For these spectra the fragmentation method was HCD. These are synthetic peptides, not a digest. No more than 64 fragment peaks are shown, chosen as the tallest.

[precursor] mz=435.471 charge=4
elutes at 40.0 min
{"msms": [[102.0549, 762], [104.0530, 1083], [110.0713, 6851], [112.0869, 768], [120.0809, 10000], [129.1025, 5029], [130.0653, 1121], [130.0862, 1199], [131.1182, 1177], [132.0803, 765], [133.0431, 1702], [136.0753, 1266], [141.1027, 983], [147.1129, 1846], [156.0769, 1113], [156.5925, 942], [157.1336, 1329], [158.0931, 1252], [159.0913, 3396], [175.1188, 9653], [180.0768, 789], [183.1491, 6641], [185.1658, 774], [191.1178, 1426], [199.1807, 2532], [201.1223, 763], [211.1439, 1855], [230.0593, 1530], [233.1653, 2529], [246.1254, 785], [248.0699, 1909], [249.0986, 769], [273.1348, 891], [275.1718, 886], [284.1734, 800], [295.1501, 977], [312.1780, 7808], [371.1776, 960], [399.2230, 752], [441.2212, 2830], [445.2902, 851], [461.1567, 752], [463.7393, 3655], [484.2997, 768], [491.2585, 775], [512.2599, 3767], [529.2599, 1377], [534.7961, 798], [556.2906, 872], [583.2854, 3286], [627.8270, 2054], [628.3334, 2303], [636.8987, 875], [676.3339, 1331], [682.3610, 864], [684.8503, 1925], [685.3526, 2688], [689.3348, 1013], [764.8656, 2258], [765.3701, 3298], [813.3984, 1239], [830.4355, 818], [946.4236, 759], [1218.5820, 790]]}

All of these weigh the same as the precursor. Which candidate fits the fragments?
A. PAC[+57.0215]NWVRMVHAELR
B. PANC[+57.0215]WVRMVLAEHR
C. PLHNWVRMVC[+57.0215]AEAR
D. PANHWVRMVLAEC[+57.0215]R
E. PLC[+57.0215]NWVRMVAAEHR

Answer: E
A count of matched b and y ions gives 1 for A, 5 for B, 3 for C, 1 for D and 16 for E.

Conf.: almost certain
Ions assigned: 102.0549 imm. E, 104.0530 imm. M, 110.0713 imm. H, 112.0869 imm. R-NH3, 133.0431 imm. C(cam), 156.5925 y2++, 158.0931 y1-NH3, 159.0913 imm. W, 175.1188 y1, 183.1491 a2, 211.1439 b2, 295.1501 y2-NH3, 312.1780 y2, 371.1776 b3, 441.2212 y3, 461.1567 int. C[+57.0215]NW, 463.7393 b7++, 512.2599 y4, 529.2599 b8++, 534.7961 y9++, 583.2854 y5, 627.8270 y10++, 628.3334 y10++ isotope, 676.3339 y11-NH3++, 682.3610 y6, 684.8503 y11++, 685.3526 y11++ isotope, 764.8656 y12++, 765.3701 y12++ isotope, 813.3984 y7